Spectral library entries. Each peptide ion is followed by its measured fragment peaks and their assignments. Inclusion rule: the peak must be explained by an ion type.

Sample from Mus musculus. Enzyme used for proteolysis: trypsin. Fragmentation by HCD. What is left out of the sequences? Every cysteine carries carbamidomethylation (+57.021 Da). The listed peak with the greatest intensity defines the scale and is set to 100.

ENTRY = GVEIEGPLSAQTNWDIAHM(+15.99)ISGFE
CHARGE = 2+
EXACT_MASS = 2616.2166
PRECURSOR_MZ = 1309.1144
Peak m/z	Height (%)	annotation
110.072	18	imm(H)
120.081	6	imm(F)
129.102	40	a2
148.061	5	y1
155.082	7	internal GP
157.097	63	b2
215.139	14	internal EI-CO
225.124	5	internal EI-H2O
243.135	8	internal EI
268.166	5	internal GPL
280.167	5	internal PLS-H2O
286.140	100	b3
298.177	5	internal PLS
371.230	7	a4
399.224	21	b4
439.184	5	y4
682.344	5	b7
699.303	6	y6
836.361	28	y7
843.400	8	y8-CH4SO
907.398	20	y8
953.498	5	b10
956.483	6	y9-CH4SO
1020.486	7	y9
1071.511	17	y10-CH4SO
1135.514	21	y10
1321.601	8	y11
1472.680	6	y13-CH4SO
1473.673	8	y13-CH4SO iso1
1536.683	15	y13
1647.710	7	y14-NH3
1664.748	5	y14
1671.777	7	y15-CH4SO
1735.769	8	y15
1736.766	16	y15 iso1
1758.803	7	y16-CH4SO
1759.811	13	y16-CH4SO iso1
1822.828	12	y16
2032.941	6	y18
//
Estimated confidence: very strong, 99%

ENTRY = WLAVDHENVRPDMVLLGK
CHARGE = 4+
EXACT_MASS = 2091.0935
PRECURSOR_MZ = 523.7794
Peak m/z	Height (%)	annotation
110.072	29	imm(H)
129.102	65	y1-H2O
130.086	32	y1-NH3
147.113	30	y1
159.092	100	imm(W)
186.124	22	y2-H2O
187.108	5	y2-NH3
204.134	68	y2
272.176	42	a2
317.218	19	y3
430.302	6	y4
503.271	15	y13 3+
506.283	6	y9-NH3 2+
574.637	7	y15 3+
598.318	7	y16 3+
598.652	11	y16 3+ iso1
621.355	6	y11 2+
685.879	14	y12 2+
708.338	6	b12-NH3 2+
754.402	12	y13 2+
773.857	6	b13-NH3 2+
811.920	16	y14 2+
823.395	7	b14-NH3 2+
//
Estimated confidence: very strong, 99%

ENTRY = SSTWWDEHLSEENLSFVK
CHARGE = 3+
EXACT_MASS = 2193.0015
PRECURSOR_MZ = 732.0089
Peak m/z	Height (%)	annotation
102.055	20	imm(E)
110.072	19	imm(H)
120.081	44	imm(F)
129.102	19	y1-H2O
130.086	7	y1-NH3
147.077	28	a2
147.113	27	y1
157.061	7	b2-H2O
159.092	100	imm(W)
175.072	22	b2
246.181	25	y2
258.108	26	b3-H2O
260.139	34	internal TW-CO
267.108	12	internal EH
270.124	5	internal TW-H2O
288.134	16	internal TW
382.135	11	internal DEH
393.250	14	y3
444.187	7	b4-H2O
480.283	22	y4
495.219	6	internal DEHL
568.216	14	internal WDEH
593.365	6	y5
651.839	15	y11 2+
707.409	13	y6
773.870	14	y13 2+
836.448	19	y7
858.404	12	y14-NH3 2+
866.913	39	y14 2+
959.954	16	y15 2+
965.493	14	y8
1052.526	79	y9
1165.608	37	y10
1302.671	12	y11
1546.734	6	y13
//
Estimated confidence: very strong, 99%

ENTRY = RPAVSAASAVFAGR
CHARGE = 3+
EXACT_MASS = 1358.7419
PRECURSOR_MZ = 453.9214
Peak m/z	Height (%)	annotation
112.087	3	imm(R-NH3)
120.081	21	imm(F)
131.082	7	internal SA-CO
141.066	4	internal SA-H2O
143.118	5	internal AV-CO
158.092	8	y1-NH3
159.076	8	internal SA
171.113	2	internal AV
175.119	18	y1
191.118	3	internal FA-CO
215.114	8	y2-NH3
219.113	4	internal FA
232.140	11	y2
240.134	2	internal AVS-H2O
247.146	7	b5-H2O 2+
258.145	3	internal AVS
282.667	6	b6-H2O 2+
286.151	10	y3-NH3
291.671	2	b6 2+
303.177	34	y3
325.198	3	b3
327.190	3	b7 2+
361.701	14	b8-H2O 2+
370.706	2	b8 2+
396.271	3	a4
397.219	2	b9-H2O 2+
424.266	6	b4
433.219	7	y4-NH3
450.246	100	y4
493.288	16	b5-H2O
511.299	16	b5
549.314	53	y5
554.341	12	a6
564.326	3	b6-H2O
582.336	38	b6
620.352	19	y6
625.378	13	a7
653.372	24	b7
707.384	26	y7
712.409	5	a8
722.394	31	b8-H2O
740.406	18	b8
778.420	5	y8
783.448	25	a9
793.432	4	b9-H2O
811.442	31	b9
882.515	6	a10
910.508	7	b10
//
Estimated confidence: very strong, 99%

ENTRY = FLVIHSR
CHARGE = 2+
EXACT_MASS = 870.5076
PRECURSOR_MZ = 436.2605
Peak m/z	Height (%)	annotation
110.072	9	imm(H)
120.081	68	imm(F)
175.119	30	y1
233.165	65	a2
256.651	6	y4 2+
261.160	45	b2
262.151	9	y2
382.185	6	y3-NH3
399.211	43	y3
512.295	56	y4
611.363	100	y5
724.449	10	y6
//
Estimated confidence: very strong, 99%